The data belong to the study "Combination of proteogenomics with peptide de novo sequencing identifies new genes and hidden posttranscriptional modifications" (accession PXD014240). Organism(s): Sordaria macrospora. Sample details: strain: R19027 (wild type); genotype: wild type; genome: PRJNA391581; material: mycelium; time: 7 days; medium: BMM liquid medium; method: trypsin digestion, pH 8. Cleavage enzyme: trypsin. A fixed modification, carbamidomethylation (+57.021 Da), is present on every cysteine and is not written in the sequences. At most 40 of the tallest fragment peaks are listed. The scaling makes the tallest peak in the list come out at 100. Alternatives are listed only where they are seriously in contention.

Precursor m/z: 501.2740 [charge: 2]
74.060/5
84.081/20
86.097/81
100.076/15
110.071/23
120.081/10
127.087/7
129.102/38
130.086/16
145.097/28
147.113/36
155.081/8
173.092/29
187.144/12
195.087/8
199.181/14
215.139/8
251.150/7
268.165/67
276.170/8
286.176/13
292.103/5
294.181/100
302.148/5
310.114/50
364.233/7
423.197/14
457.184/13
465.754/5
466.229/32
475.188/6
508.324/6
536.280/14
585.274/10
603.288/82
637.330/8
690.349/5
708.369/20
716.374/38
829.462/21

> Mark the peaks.
147.113 y1 +K | 294.181 y2 +F | 466.229 y4 +GD | 603.288 y5 +H | 302.148 y5^2 | 716.374 y6 +I | 829.462 y7 +L | 465.754 y8^2 +T | 173.092 b2 +AT | 286.176 b3 +L | 708.369 b7 | 129.102 y1-H2O | 130.086 y1-NH3 | 276.170 y2-H2O | 585.274 y5-H2O | 155.081 b2-H2O | 268.165 b3-H2O | 145.097 a2 | 187.144 int(TL-CO) | 195.087 int(HG) | 215.139 int(TL) | 251.150 int(IH) | 310.114 int(HGD) | 364.233 int(LIH) | 423.197 int(IHGD) | 457.184 int(HGDF) | 74.060 T immonium | 84.081 K-NH3 immonium | 86.097 L/I immonium | 110.071 H immonium | 120.081 F immonium

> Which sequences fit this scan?
  ATLIHGDFK (confidence 99%)

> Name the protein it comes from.
Aminoglycoside phosphotransferase domain-containing protein (SMACR_00446, A0A8S8ZSL1), residues 213 to 221.

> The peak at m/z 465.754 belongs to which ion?
At m/z 465.754: y8^2, corresponding to the last 8 residues (TLIHGDFK), charge 2+.

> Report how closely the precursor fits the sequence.
Compared with the calculated m/z (501.2744), the error amounts to -0.7 ppm.